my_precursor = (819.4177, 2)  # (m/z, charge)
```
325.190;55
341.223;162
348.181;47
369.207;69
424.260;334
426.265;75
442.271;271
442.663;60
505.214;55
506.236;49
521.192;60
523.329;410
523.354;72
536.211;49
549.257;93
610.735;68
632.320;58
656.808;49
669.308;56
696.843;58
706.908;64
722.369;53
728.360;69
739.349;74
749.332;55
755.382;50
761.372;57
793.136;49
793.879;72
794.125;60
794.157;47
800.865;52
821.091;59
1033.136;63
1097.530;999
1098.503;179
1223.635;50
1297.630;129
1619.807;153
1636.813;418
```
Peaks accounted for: 549.26 (y9(2+)) | 1297.63 (y11 +TV) | 341.22 (b3 +(cam)-AVI) | 442.27 (b4 +T) | 749.33 (y6-NH3) | 424.26 (b4-H2O) | 523.33 (b5-H2O)
Interpretation: (cam)-AVITVPAYFNDSQR
Probability correct: 40%

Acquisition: The material is from Arabidopsis thaliana. Sample conditions: material: seedlings; time: 10 days; extract: anti-GFP immunoprecipitation. Proteins were digested with trypsin. Recorded with CID fragmentation (instrument: timsTOF Pro).